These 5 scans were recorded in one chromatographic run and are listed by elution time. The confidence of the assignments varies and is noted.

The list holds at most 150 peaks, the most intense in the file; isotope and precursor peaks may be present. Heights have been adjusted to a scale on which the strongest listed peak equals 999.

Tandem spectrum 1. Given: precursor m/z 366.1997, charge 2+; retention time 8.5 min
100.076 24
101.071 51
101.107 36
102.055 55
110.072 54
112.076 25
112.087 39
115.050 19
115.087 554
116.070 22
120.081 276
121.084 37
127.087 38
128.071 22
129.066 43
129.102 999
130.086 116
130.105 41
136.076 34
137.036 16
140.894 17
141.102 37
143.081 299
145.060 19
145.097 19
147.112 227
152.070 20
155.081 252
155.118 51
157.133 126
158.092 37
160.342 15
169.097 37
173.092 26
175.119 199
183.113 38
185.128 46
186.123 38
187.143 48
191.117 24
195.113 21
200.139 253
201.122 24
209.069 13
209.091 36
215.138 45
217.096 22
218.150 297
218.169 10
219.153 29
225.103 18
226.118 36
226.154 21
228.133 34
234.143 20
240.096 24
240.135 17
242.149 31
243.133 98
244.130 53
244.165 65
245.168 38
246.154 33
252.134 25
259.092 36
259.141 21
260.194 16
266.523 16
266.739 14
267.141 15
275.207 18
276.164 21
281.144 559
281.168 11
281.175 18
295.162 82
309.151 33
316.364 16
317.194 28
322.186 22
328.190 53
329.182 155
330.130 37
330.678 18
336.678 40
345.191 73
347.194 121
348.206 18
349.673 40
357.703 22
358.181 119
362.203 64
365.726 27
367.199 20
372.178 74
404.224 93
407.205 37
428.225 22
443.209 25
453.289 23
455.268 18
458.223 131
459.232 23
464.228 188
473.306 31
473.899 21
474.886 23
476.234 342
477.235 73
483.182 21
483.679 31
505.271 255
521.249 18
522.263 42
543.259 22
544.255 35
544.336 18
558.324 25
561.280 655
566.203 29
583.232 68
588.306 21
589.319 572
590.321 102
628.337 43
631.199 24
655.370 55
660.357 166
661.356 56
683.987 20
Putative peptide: AAIEEAK
Probability: 0.75
Lower-ranked matches: AALEEAK, probability 0.20
Measured neutral mass: 730.385 Da
Peak annotations, assuming the first:
imm K	101.107
imm E	102.055
a2	115.087
y1-18	129.102
y1-17	130.086
y1-18 M+1	130.105
b2	143.081
y1	147.112
y2-18	200.139
y2-17	201.122
y2	218.150
y2 M+1	219.153
y5^2	295.162
y3-18	329.182
internal EEA	330.130
y6^2	330.678
y3	347.194
internal IEE	372.178
y4-18	458.223
y4	476.234
y4 M+1	477.235
y5	589.319
y5 M+1	590.321
y6	660.357
y6 M+1	661.356

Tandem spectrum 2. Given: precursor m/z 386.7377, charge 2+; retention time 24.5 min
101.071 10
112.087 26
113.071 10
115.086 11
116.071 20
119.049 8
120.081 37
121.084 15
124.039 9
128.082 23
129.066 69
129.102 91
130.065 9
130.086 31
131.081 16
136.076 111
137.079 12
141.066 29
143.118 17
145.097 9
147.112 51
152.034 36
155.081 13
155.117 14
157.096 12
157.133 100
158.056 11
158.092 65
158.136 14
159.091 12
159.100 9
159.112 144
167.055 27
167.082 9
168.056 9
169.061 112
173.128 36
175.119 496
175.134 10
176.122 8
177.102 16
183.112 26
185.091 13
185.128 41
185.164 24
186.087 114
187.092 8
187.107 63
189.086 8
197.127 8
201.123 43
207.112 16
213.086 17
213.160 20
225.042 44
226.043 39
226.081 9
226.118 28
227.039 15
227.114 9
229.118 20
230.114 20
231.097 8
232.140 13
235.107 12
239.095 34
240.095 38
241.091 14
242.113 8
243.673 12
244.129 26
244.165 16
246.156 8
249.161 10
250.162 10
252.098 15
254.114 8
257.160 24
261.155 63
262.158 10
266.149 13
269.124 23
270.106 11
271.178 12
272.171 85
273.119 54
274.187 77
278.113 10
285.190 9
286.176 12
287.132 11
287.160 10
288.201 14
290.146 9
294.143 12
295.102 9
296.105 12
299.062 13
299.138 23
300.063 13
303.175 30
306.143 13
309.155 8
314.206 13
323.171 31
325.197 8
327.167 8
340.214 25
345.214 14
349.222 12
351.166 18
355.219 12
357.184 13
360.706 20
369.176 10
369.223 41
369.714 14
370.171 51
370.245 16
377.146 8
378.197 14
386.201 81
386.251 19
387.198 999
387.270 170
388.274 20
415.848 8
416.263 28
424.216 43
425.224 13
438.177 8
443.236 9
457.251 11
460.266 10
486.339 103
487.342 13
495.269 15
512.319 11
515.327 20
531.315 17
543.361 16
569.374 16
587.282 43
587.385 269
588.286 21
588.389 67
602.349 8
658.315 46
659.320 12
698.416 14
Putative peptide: none found
Measured neutral mass: 771.461 Da

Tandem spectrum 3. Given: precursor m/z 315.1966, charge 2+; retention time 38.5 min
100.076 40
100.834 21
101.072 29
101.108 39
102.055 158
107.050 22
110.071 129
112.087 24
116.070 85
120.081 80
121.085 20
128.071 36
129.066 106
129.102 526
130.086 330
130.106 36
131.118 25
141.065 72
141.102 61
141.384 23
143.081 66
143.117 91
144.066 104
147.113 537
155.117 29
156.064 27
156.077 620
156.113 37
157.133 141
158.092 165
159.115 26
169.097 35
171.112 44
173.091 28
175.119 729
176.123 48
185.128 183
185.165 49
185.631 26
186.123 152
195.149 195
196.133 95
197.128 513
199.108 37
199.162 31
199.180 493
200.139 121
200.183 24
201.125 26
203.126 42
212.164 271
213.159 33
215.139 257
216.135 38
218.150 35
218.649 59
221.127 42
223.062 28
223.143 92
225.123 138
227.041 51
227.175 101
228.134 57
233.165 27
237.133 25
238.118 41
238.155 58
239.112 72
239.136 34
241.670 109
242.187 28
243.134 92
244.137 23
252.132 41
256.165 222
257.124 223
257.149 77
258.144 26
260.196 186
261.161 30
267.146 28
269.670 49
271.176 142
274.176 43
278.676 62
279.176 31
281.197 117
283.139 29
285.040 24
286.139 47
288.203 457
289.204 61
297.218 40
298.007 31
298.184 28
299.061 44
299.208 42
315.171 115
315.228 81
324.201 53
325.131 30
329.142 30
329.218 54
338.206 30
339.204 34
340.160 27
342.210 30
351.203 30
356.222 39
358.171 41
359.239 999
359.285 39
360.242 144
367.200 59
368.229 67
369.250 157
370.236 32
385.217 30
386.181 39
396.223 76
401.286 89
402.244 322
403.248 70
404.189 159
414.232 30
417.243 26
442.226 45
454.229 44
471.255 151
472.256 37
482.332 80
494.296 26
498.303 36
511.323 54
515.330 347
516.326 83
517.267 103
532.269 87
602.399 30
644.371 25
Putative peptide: unidentified
Measured neutral mass: 628.379 Da

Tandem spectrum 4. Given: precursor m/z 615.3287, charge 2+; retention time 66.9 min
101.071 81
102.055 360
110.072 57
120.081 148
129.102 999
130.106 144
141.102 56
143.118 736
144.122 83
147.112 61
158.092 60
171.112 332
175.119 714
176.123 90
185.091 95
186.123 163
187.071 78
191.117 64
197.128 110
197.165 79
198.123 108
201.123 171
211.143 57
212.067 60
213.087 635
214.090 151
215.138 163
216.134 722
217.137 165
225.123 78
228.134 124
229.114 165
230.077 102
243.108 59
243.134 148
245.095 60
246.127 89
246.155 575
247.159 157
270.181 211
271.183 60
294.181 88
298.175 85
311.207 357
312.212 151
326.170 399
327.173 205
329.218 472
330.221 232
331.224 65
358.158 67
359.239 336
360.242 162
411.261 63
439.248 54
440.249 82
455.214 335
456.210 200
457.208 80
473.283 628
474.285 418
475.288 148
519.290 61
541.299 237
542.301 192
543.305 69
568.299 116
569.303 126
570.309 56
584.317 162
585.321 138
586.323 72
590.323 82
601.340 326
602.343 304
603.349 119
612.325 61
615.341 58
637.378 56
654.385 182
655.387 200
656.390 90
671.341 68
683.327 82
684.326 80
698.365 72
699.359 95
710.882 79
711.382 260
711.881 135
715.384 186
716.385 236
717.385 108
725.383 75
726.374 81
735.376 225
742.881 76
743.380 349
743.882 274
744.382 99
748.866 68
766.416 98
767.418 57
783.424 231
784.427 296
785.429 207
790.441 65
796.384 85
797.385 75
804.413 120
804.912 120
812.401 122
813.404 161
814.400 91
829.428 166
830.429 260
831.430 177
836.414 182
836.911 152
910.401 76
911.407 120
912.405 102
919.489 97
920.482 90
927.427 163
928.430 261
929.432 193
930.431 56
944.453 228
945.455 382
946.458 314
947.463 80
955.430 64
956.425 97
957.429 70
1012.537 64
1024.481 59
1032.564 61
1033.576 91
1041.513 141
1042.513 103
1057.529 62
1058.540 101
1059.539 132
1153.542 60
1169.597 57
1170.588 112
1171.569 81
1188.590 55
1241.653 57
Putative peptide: not identified
Measured neutral mass: 1228.643 Da
Several fragments fit a peptide of similar m/z: SKLPDIEIDNNQNLAR [z=3] - y1 175.119, b2 216.134, y2 246.155, b3 329.218, y3 359.239, y4 473.283, b5 541.299, y5 601.340, b6 654.385, y6 715.384, b7 783.424, y7 829.428, y8 944.453

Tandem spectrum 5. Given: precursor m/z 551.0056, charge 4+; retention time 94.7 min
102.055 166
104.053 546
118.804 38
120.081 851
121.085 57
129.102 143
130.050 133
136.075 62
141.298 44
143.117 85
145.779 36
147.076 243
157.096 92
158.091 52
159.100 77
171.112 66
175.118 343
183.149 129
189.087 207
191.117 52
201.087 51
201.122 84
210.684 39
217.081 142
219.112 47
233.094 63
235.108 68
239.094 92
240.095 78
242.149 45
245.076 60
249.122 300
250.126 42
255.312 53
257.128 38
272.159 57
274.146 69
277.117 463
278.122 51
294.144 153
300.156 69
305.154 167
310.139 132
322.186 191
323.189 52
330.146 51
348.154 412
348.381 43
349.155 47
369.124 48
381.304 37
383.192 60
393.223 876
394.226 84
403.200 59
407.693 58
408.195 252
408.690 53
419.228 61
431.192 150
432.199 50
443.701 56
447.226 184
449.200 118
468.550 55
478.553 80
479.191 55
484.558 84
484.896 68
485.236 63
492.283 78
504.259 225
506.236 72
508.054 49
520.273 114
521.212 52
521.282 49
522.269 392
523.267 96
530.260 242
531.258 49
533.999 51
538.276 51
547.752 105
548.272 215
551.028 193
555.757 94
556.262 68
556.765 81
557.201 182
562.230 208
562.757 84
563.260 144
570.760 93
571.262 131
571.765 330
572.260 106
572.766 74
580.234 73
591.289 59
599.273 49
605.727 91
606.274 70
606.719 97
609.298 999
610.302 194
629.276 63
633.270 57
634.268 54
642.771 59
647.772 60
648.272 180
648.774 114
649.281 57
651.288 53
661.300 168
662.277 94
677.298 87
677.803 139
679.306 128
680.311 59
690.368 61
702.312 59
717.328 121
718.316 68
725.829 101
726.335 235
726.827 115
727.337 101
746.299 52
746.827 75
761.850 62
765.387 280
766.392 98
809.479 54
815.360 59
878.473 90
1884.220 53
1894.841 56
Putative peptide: unidentified
Measured neutral mass: 2199.993 Da

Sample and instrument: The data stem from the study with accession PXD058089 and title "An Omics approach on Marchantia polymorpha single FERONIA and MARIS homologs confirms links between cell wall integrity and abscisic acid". Taxonomy: Marchantia polymorpha. Sample conditions: run type: fraction series; material: thallus with rhizoids; pooled conditions: Tak-1, Tak-2, Mpfer-1, Mpmri-1; extract: strong cation exchange fractionation; fraction: SCX fraction 7. Digestion protease: trypsin. Fragmentation: HCD; instrument: Q Exactive Plus.